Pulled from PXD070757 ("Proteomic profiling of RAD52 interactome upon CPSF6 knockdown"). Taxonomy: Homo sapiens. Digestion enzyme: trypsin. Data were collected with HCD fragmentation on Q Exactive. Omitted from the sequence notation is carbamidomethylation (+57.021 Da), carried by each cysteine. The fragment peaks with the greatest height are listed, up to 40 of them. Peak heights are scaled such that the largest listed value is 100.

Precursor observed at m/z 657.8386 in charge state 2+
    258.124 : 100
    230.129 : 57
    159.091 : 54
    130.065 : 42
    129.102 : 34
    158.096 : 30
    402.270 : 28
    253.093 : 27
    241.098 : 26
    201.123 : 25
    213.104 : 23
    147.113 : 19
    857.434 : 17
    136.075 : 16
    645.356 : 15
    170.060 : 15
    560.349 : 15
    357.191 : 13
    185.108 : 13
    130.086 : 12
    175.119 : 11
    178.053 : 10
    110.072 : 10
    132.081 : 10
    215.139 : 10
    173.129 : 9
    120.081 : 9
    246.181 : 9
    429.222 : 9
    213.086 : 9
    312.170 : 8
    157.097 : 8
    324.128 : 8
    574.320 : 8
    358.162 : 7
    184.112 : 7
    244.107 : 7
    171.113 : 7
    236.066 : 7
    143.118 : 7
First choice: WAVTPDAGDGVVK (0.99)
Chemical formula: C59H91N15O19 | Theoretical neutral mass: 1313.6616 Da | Error: +0.8 ppm | Explained intensity: 59% | Backbone bonds with an ion: 8 of 12 | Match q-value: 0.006
Explained peaks:
- y1-H2O, 129.102
- y1-NH3, 130.086
- internal AV-CO, 143.118
- y1, 147.113
- internal GV, 157.097
- immonium W, 159.091
- internal AV, 171.113
- internal VT-CO, 173.129
- internal VT, 201.123
- internal PD, 213.086
- a2, 230.129
- y2, 246.181
- b2, 258.124
- b3, 357.191
- y4, 402.270
- y9++, 429.222
- y6, 574.320
- y7, 645.356
- y9, 857.434